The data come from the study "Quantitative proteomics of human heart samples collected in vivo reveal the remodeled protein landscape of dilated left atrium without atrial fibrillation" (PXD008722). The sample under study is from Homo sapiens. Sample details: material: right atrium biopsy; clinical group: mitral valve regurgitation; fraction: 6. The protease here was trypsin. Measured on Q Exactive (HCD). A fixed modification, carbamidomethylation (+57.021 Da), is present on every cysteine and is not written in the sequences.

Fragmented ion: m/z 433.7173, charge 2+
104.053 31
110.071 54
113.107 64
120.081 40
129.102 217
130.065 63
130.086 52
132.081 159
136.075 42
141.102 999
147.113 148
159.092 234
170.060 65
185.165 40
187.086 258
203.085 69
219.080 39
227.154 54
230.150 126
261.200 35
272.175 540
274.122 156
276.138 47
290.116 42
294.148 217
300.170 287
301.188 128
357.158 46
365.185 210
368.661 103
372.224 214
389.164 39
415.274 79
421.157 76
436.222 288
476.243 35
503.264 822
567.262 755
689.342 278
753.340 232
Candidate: LWMAAM(+15.99)K (99%)
Chemical formula: C39H63N9O9S2; Matched intensity: 72%; Bond coverage: 6 of 6; From protein: Glutathione S-transferase omega-1 (GSTO1, P78417); Taxon: Homo sapiens
Fragment matches: 147.113 is y1 +K | 294.148 is y2 +M(+15.99) | 365.185 is y3 +A | 436.222 is y4 +A | 567.262 is y5 +M | 753.340 is y6 +W | 300.170 is b2 +LW | 129.102 is y1-H2O | 130.086 is y1-NH3 | 230.150 is y2-CH4SO | 276.138 is y2-H2O | 301.188 is y3-CH4SO | 372.224 is y4-CH4SO | 503.264 is y5-CH4SO | 689.342 is y6-CH4SO | 368.661 is y6-NH3^2 | 272.175 is a2 | 203.085 is int MA | 219.080 is int AM(+15.99) | 274.122 is int MAA | 290.116 is int AAM(+15.99) | 389.164 is int WMA | 421.157 is int MAAM(+15.99) | 104.053 is M immonium | 159.092 is W immonium